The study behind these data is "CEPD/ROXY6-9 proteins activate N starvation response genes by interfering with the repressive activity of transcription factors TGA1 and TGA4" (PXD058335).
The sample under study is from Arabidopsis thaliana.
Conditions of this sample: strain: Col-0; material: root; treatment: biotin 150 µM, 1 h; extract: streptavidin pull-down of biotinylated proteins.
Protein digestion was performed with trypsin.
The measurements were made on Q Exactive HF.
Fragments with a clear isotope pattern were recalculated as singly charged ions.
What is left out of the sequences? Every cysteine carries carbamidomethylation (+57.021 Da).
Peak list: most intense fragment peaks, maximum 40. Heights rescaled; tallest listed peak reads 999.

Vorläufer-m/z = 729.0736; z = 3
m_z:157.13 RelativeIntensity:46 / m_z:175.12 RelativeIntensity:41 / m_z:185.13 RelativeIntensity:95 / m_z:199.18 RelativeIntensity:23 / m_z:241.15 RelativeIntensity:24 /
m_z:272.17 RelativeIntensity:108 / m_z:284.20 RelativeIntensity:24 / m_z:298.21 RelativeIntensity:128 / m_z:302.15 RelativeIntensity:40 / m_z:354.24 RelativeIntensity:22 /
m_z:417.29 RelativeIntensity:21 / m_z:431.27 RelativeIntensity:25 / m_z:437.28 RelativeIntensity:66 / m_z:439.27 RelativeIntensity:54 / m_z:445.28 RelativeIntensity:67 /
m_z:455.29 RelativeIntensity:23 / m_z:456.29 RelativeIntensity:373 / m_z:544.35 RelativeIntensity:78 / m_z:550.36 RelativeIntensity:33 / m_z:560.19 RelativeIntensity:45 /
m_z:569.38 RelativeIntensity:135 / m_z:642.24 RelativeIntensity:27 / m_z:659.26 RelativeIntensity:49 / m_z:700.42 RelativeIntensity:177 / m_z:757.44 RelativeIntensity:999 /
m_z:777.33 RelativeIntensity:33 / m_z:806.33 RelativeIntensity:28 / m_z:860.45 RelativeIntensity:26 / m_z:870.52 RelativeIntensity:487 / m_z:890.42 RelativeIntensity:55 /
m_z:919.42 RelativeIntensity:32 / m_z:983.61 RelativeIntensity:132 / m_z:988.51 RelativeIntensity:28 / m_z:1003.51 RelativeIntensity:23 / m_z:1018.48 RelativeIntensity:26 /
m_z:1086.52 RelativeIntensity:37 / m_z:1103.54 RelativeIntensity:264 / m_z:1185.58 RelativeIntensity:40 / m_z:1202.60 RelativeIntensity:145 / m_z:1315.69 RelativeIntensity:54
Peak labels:
a2: 157.13
y1: 175.12
b2: 185.13
internal-ILG: 284.20
b3: 298.21
internal-LGM: 302.15
a4: 417.29
y4-NH3: 439.27
b4: 445.28
y4: 456.29
b5: 544.35
y5: 569.38
y6: 700.42
y7: 757.44
b8: 860.45
y8: 870.52
y9: 983.61
b10: 988.51
b11-NH3: 1086.52
b11: 1103.54
b12-NH3: 1185.58
b12: 1202.60
b13: 1315.69
Proposed peptide: ALLFVDNSGADVILGMLPLAR 99%
Modifications: none
Chemical formula: C99H165N25O28S
Calculated mass: 2184.1977 Da
Mass error: +0.6 ppm
Explained intensity: 84%
Backbone bonds with an ion: 14 of 20
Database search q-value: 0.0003
Neutral mass: 2184.199 Da